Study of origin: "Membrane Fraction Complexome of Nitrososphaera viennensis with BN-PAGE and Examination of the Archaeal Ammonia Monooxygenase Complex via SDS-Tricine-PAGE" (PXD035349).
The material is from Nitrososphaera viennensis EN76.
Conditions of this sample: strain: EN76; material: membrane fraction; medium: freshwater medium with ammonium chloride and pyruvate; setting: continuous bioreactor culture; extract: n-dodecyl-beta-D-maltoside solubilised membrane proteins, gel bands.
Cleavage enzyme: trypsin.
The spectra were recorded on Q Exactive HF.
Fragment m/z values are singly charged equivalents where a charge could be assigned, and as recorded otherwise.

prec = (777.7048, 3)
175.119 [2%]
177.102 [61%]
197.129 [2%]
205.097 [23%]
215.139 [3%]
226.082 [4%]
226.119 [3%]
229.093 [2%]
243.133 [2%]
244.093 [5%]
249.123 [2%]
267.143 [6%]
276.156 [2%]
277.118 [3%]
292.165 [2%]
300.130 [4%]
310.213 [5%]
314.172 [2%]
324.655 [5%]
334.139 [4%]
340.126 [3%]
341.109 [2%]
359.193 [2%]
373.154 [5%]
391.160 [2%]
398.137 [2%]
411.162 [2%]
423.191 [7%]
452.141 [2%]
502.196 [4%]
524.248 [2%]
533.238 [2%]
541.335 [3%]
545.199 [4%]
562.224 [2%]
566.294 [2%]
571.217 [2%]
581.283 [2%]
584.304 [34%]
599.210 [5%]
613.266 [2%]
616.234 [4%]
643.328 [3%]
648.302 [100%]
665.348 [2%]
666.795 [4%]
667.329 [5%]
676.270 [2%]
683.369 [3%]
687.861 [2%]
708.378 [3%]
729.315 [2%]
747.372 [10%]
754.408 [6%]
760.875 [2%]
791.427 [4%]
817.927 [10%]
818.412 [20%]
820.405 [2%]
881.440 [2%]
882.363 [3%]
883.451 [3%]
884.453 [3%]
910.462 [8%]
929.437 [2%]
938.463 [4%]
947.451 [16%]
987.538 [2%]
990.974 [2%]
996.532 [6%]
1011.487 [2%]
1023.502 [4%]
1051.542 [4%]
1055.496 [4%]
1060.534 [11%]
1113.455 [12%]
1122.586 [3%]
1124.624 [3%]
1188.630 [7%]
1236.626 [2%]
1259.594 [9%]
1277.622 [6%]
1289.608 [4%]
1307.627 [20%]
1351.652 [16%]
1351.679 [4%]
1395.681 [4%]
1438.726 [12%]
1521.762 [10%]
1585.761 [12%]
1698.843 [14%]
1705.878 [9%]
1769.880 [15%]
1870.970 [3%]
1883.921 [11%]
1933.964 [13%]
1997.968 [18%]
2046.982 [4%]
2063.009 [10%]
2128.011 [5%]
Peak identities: 648.302 is y_5; 177.102 is a_2; 584.304 is y_5-CH4SO; 205.097 is b_2; 818.412 is y_7; 1997.968 is y_17; 947.451 is y_8; 1769.880 is y_15; 1698.843 is y_14; 1933.964 is y_17-CH4SO; 1438.726 is y_12; 1585.761 is y_13; 1060.534 is y_9; 1883.921 is y_16; 2063.009 is y_18-CH4SO; 747.372 is y_6; 1521.762 is y_13-CH4SO; 1705.878 is y_15-CH4SO; 1188.630 is y_10; 423.191 is y_3; 996.532 is y_9-CH4SO; 754.408 is y_7-CH4SO; 244.093 is internal EN; 373.154 is internal PQM(ox); 324.655 is y_5++; 334.139 is b_3; 502.196 is internal PQM(ox)E; 226.082 is internal EN-H2O; 545.199 is b_5-NH3; 300.130 is internal NNA; 1055.496 is y_18-NH3++; 616.234 is b_6-NH3; 884.453 is y_8-CH4SO isotope; 683.369 is y_6-CH4SO; 1124.624 is y_10-CH4SO; 215.139 is internal IE-CO; 883.451 is y_8-CH4SO; 226.119 is internal PQ; 277.118 is internal FE; 292.165 is internal YK; 229.093 is internal NN; 359.193 is y_3-CH4SO; 249.123 is internal FE-CO; 729.315 is b_7-NH3; 562.224 is b_5; 398.137 is internal M(ox)SY; 990.974 is y_17-NH3++; 391.160 is internal FEN; 276.156 is y_2; 197.129 is internal VP; 314.172 is internal IEA; 533.238 is y_4-H2O; 929.437 is y_8-H2O; 243.133 is internal IE
Possible sequences:
  GFENNALM(ox)SYKIEAVPQM(ox)EK - 99%
Explained intensity: 72%
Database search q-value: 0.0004
From protein: Uncharacterized protein (NVIE_001500, A0A060HFG1)
Protein positions: 119-138
Order not fixed by the main ion series: G1-F2, S9-Y10, P16-Q17, E19-K20